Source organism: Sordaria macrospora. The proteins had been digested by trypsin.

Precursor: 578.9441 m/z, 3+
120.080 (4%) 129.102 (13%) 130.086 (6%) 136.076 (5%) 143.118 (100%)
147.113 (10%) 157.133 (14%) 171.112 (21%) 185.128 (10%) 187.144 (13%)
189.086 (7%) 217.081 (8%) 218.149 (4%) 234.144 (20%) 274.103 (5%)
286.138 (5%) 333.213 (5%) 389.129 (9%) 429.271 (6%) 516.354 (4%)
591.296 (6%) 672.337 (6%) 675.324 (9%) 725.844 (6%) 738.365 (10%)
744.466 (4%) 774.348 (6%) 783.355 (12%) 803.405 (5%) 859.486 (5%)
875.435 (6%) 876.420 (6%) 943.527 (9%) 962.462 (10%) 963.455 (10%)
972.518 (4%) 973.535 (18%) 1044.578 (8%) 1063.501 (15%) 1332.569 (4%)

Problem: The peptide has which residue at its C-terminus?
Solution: Lysine, i.e. K.

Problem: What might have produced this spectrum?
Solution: GIDTGDLTSHFEEVSK (99%)

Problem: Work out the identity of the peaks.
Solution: 143.12 (a2), 171.11 (b2), 234.14 (y2), 1063.50 (y9), 129.10 (y1-H2O), 147.11 (y1), 738.37 (y6), 962.46 (y8), 389.13 (DTGD internal), 217.08 (DT internal), 189.09 (TS internal), 774.35 (y14-NH3^2), 591.30 (y5), 130.09 (y1-NH3), 274.10 (DTG internal), 286.14 (b3), 333.21 (y3), 120.08 (imm(F))